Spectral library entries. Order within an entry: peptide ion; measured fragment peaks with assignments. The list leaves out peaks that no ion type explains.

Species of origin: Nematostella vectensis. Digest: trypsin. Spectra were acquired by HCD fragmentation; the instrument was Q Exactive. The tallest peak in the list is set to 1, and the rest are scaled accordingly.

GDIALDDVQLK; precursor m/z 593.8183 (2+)
84.0449:0.03 imm(Q-NH3) / 84.0814:0.05 imm(K-NH3) / 86.0970:1.00 imm(L/I) / 101.0714:0.03 imm(Q) / 129.1023:0.10 y1-H2O
130.0863:0.03 y1-NH3 / 145.0607:0.02 a2 / 147.1129:0.05 y1 / 157.1336:0.06 int IA-CO / 173.0558:0.02 b2
185.1285:0.06 int IA / 200.1390:0.02 int VQ-CO / 201.1233:0.09 int DI-CO / 228.1337:0.03 int VQ / 229.1178:0.02 int DI
242.1500:0.02 int QL / 258.1447:0.04 a3 / 260.1969:0.04 y2 / 286.1396:0.16 b3 / 329.1820:0.03 a4
330.1298:0.01 int DDV / 339.1664:0.01 b4-H2O / 343.1600:0.01 int DVQ / 344.1449:0.01 int LDD / 357.1762:0.09 b4
370.2440:0.02 y3-H2O / 371.2283:0.02 y3-NH3 / 388.2559:0.03 y3 / 443.2148:0.01 int LDDV / 458.1871:0.02 int DDVQ
470.2585:0.01 b5 / 487.3249:0.04 y4 / 602.3525:0.06 y5 / 717.3776:0.12 y6 / 830.4606:0.14 y7
901.4973:0.11 y8
Confidence: high, 99%

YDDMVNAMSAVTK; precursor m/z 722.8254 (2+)
104.0531:0.09 imm(M) / 129.1025:0.21 y1-H2O / 130.0864:0.12 y1-NH3 / 136.0756:0.92 imm(Y) / 147.1127:0.28 y1
230.1491:0.03 y2-H2O / 248.1604:0.26 y2 / 251.1023:0.21 a2 / 279.0970:0.29 b2 / 346.1420:0.06 int DMV
347.2281:0.21 y3 / 362.1038:0.12 int DDM / 394.1241:1.00 b3 / 418.2658:0.22 y4 / 461.1685:0.03 int DDMV
497.1701:0.06 a4 / 505.2981:0.18 y5 / 525.1650:0.09 b4 / 636.3395:0.23 y6 / 707.3732:0.23 y7
804.3936:0.03 y8-NH3 / 821.4170:0.70 y8 / 903.4604:0.03 y9-NH3 / 920.4884:0.32 y9 / 1051.5256:0.10 y10
1166.5573:0.16 y11
Confidence: high, 99%

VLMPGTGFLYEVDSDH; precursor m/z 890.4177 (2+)
127.0868:0.02 int PG-CO / 136.0758:0.14 imm(Y) / 155.0815:0.13 int PG / 156.0768:0.46 y1 / 159.0777:0.02 int GT
185.1648:0.63 a2 / 213.1596:1.00 b2 / 238.1177:0.09 int PGT-H2O / 256.1294:0.12 int PGT / 271.1035:0.09 y2
306.1450:0.02 int TGF / 313.1511:0.08 int PGTG / 340.1228:0.02 y3-H2O / 344.2000:0.02 b3 / 358.1351:0.16 y3
460.2188:0.11 int PGTGF / 473.1622:0.20 y4 / 572.2302:0.17 y5 / 683.2635:0.04 y6-H2O / 701.2737:0.19 y6
709.8150:0.20 y13-H2O 2+ / 718.8195:0.72 y13 2+ / 784.3377:0.14 y14 2+ / 864.3359:0.29 y7 / 959.4022:0.02 y8-H2O
977.4155:0.20 y8 / 1124.4894:0.08 y9 / 1282.5605:0.18 y11 / 1339.5819:0.14 y12 / 1418.6332:0.04 y13-H2O
1436.6335:0.36 y13 / 1567.6722:0.02 y14 / 1568.6886:0.02 y14 iso1
Confidence: high, 99%